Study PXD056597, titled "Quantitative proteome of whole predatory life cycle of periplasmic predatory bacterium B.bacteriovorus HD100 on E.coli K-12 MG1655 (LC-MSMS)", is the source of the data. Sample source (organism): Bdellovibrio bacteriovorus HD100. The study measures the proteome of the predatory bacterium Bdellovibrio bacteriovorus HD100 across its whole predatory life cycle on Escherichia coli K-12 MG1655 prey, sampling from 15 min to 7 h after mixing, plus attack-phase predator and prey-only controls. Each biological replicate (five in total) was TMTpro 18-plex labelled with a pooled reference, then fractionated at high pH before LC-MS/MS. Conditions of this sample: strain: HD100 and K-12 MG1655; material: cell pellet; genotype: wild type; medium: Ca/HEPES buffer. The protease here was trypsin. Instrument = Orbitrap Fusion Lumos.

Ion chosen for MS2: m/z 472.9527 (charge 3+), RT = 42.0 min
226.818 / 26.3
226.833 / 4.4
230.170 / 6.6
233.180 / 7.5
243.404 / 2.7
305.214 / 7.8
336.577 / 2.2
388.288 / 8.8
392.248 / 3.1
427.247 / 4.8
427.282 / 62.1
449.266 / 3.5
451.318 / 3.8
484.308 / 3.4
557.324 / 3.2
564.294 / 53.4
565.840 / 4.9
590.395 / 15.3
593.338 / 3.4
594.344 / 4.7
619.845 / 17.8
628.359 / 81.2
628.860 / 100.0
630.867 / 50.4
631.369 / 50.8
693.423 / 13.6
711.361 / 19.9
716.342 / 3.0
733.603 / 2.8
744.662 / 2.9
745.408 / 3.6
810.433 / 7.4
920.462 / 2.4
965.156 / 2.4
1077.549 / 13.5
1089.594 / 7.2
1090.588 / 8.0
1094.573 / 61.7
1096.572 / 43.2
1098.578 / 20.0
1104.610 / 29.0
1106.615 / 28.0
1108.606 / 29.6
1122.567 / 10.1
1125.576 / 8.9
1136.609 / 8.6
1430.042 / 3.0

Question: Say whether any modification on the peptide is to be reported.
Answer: Yes. The peptide carries the following: a TMTpro tag on the N-terminus and a TMTpro tag on K6.

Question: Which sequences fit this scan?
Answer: (tmtpro)-SGDFVK(tmtpro)R
Estimated probability: 95%
Other candidates: none close

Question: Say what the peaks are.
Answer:
305.21,whole tag
392.25,b1
427.28,y4²⁺
449.27,b2
564.29,b3
590.40,y2-NH3
711.36,b4
810.43,b5

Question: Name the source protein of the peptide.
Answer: Dihydrolipoyllysine-residue succinyltransferase component of 2-oxoglutarate dehydrogenase complex (sucB, Q6MJP1), residues 26 to 32.

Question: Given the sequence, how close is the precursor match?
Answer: Error in ppm: -1.4 (calculated m/z 472.9533).